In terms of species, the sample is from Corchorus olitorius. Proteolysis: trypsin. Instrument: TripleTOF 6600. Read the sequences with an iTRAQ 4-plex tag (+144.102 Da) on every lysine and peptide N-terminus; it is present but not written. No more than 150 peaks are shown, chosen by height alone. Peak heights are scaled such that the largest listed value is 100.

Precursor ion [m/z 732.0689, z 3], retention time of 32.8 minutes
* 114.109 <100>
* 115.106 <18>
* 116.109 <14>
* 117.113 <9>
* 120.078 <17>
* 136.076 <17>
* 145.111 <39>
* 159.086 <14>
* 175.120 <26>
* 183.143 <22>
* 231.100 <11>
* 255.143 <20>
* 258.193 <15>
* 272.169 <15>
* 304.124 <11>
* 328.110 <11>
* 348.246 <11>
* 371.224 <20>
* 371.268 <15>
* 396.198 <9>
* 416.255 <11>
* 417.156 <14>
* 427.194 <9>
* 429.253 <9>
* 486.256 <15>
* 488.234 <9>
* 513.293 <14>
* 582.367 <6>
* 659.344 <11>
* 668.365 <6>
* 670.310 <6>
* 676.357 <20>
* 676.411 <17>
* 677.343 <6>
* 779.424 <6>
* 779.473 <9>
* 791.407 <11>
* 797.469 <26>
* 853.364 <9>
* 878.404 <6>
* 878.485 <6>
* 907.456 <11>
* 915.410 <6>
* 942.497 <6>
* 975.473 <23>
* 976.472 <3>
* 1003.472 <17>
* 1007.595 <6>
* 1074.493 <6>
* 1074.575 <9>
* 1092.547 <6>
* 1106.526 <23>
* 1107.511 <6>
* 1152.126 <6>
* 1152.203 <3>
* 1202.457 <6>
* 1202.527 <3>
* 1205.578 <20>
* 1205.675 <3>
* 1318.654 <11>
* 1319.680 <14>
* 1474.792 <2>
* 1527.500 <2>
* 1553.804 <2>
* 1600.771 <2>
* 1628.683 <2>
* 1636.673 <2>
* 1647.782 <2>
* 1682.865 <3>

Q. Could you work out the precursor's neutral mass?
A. Multiplying (m/z − 1.00728) by 3 gives a neutral mass of 2193.185 Da.

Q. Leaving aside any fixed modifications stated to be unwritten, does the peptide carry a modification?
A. No modifications to list.

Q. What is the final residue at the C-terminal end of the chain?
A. Arginine [R].

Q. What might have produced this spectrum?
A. LLPGGASGPLLAPDDYPQIR
Probability correct: 99%

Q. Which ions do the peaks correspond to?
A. reporter at 114.109, reporter at 115.106, reporter at 116.109, reporter at 117.113, Y immonium at 136.076, whole tag at 145.111, y1 at 175.120, b1 at 258.193, PDD internal at 328.110, b2 at 371.268, y6++ at 396.198, y3 at 416.255, PGGASG internal at 427.194, y4 at 513.293, b5 at 582.367, y5-NH3 at 659.344, y5 at 676.357, b8-H2O at 779.473, y6 at 791.407, b8 at 797.469, y8 at 1003.472, b10 at 1007.595, y9 at 1074.493
Likely interfering peptide: IVMGLFGDDVPR (2+, m/z 731.90): y2 at 272.169, y4 at 486.256, y9 at 975.473, b9 at 1092.547, y10 at 1106.526, y11 at 1205.578